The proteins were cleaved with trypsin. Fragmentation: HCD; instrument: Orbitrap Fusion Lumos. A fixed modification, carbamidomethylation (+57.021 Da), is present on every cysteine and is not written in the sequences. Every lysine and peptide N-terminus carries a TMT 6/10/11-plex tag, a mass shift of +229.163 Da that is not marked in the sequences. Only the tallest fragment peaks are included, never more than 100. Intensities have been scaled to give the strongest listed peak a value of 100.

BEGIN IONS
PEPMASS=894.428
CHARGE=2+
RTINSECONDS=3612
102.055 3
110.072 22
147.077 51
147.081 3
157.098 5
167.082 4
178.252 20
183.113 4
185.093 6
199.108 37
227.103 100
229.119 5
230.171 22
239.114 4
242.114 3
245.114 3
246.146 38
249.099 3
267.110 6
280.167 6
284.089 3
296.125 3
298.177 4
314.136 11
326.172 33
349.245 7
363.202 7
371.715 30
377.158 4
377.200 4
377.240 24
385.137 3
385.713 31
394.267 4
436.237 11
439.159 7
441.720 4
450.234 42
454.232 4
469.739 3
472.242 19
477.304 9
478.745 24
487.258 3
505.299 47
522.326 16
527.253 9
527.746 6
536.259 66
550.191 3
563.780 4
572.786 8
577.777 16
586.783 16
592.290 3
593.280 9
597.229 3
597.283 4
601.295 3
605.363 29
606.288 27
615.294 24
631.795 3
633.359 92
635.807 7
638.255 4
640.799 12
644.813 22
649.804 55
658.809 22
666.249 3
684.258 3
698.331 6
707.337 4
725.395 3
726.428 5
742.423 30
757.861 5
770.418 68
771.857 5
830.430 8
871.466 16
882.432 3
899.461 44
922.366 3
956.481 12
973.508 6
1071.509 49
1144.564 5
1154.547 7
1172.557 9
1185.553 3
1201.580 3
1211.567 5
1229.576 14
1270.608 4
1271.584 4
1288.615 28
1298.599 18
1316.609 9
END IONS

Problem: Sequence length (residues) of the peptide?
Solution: 14 residues in total.

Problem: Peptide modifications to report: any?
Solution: Negative.

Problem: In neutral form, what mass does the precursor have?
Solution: Taking the proton mass 1.00728 off the m/z and then multiplying by 2 gives 1786.841 Da.

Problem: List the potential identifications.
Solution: FQQHEGDTGSPEVQ - 0.99

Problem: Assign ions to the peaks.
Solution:
- 227.103: internal-PE
- 633.359: b3
- 770.418: b4
- 536.259: b7^2+
- 649.804: b10-H2O^2+
- 147.077: y1
- 1071.509: b7
- 505.299: b2
- 899.461: b5
- 246.146: y2
- 199.108: internal-PE-CO
- 326.172: internal-PEV
- 742.423: a4
- 605.363: a3
- 1288.615: a10
- 606.288: b9-H2O^2+
- 615.294: b9^2+
- 377.240: b1
- 110.072: immonium H
- 230.171: intact tag
- 658.809: b10^2+
- 472.242: y4
- 1298.599: b10-H2O
- 586.783: b8^2+
- 577.777: b8-H2O^2+
- 871.466: a5
- 1229.576: b9
- 956.481: b6
- 314.136: internal-SPE
- 527.253: b7-H2O^2+
- 477.304: a2
- 1172.557: b8
- 1316.609: b10
- 349.245: a1
- 1154.547: b8-H2O
- 439.159: internal-HEGD
- 185.093: internal-SP
- 698.331: b11-H2O^2+
- 527.746: b7-NH3^2+
- 267.110: internal-HE
- 157.098: internal-SP-CO
- 1211.567: b9-H2O
- 1144.564: a8
- 771.857: b12^2+
- 229.119: y2-NH3
- 707.337: b11^2+
- 454.232: y4-H2O
- 239.114: internal-HE-CO
- 167.082: internal-SP-H2O
- 296.125: internal-SPE-H2O
- 249.099: internal-HE-H2O
- 242.114: internal-GSP
- 1201.580: a9
- 882.432: b5-NH3
- 102.055: immonium E

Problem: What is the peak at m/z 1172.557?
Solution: The peak at m/z 1172.557 comes from b8, that is, the first 8 residues (FQQHEGDT), charge 1+.